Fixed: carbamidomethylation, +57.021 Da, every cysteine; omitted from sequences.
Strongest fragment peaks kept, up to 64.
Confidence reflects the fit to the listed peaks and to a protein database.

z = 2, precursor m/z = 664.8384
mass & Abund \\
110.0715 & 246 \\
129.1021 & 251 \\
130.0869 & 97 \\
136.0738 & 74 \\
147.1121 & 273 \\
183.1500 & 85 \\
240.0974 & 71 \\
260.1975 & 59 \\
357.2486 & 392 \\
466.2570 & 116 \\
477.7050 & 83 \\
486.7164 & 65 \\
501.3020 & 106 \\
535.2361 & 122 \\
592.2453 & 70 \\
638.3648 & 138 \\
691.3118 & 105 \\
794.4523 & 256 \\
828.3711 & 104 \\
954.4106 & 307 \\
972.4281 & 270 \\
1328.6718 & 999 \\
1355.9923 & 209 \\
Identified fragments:
y1	147.1121
y2	260.1975
y3	357.2486
y5	501.3020
y6	638.3648
y8	794.4523
y9++	466.2570
b2	240.0974
b6	592.2453
b7	691.3118
b8	828.3711
b10	972.4281
b10++	486.7164
y1-H2O	129.1021
y1-NH3	130.0869
b10-H2O	954.4106
b10-H2O++	477.7050
prec	1328.6718
Imm-H	110.0715
Top hit: (pyro)-QQGTHGVHGSPLK
Confidence: 99%
Modifications: cyclisation to pyroglutamate on the N-terminus | Chemical formula: C57H89N19O18 | Calculated monoisotopic mass: 1327.6633 Da | Precursor mass error: -0.8 ppm | Matched intensity: 89% | Backbone bonds with an ion: 9 of 12 | Source protein: Transketolase (BJF96_g2608, A0A2J8FS45) | Location: 257-269 | Species: Verticillium dahliae | Residues the ladder does not order: Q1-Q2, G3-T4, G9-S10

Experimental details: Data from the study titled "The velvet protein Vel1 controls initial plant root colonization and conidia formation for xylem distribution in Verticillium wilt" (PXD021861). The analysed material came from Verticillium dahliae JR2. The study characterises the four velvet proteins of the plant-pathogenic fungus Verticillium dahliae (Vel1, Vel2, Vel3, Vos1) in development, secondary metabolism and tomato infection. For the proteomics part, GFP-tagged velvet proteins were affinity-purified from vegetative mycelium with GFP-Trap beads and compared with free GFP and wild-type controls to find interaction partners. Protease used: trypsin. Spectra from Q Exactive HF. Peaks come from MaxQuant's processed lists, in which most multiply charged fragments are given as 1+.